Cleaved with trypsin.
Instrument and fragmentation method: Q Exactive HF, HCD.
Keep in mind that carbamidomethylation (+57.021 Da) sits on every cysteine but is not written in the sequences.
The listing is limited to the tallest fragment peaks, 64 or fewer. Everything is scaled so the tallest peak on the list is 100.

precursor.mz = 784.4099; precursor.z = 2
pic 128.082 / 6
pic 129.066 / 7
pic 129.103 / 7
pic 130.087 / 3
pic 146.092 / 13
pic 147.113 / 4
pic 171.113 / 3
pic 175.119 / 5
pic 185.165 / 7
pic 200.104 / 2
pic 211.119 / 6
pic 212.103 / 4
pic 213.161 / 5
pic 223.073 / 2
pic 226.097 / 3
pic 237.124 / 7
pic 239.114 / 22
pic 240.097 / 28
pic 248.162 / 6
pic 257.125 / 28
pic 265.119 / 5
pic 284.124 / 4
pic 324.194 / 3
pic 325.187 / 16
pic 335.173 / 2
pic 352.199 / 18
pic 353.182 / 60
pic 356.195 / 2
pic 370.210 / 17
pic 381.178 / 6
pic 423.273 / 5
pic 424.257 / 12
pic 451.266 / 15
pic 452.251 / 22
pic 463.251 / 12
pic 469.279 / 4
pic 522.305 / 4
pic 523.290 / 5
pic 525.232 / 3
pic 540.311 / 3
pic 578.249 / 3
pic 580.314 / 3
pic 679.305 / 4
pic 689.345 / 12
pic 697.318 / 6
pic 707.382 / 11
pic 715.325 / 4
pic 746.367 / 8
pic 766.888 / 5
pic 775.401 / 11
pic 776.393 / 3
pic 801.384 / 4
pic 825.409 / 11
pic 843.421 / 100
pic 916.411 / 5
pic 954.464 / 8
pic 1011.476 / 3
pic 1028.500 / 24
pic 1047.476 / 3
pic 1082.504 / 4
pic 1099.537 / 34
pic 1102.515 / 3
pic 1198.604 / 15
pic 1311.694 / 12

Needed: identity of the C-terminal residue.
That is lysine (K).

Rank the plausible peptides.
QQLVAGQPGPEGSATK
Chance of being right: 0.99

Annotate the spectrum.
129.066: internal AG, 129.103: y1-H2O, 130.087: y1-NH3, 147.113: y1, 171.113: internal VA, 185.165: internal LV-CO, 213.161: internal LV, 239.114: b2-H2O, 240.097: b2-NH3, 248.162: y2, 257.125: b2, 284.124: internal GPE, 352.199: b3-H2O, 353.182: b3-NH3, 356.195: internal VAGQ, 370.210: b3, 381.178: internal PGPE, 451.266: b4-H2O, 452.251: b4-NH3, 463.251: y5, 469.279: b4, 522.305: b5-H2O, 523.290: b5-NH3, 525.232: internal PGPEGS, 540.311: b5, 580.314: b6-NH3, 689.345: y7, 707.382: b7-H2O, 746.367: y8, 775.401: p-H2O++, 825.409: y9-H2O, 843.421: y9, 954.464: y10-NH3, 1011.476: y11-NH3, 1028.500: y11, 1082.504: y12-NH3, 1099.537: y12, 1198.604: y13, 1311.694: y14

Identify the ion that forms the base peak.
m/z: 843.421 | Ion: y9 | Description: the last 9 residues (PGPEGSATK), charge 1+

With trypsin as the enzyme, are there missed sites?
No missed sites.

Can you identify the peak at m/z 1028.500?
The signal at m/z 1028.500 corresponds to y11, namely the last 11 residues (GQPGPEGSATK), charge 1+.

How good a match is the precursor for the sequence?
Theory gives m/z 784.4074; the error is then +3.2 ppm.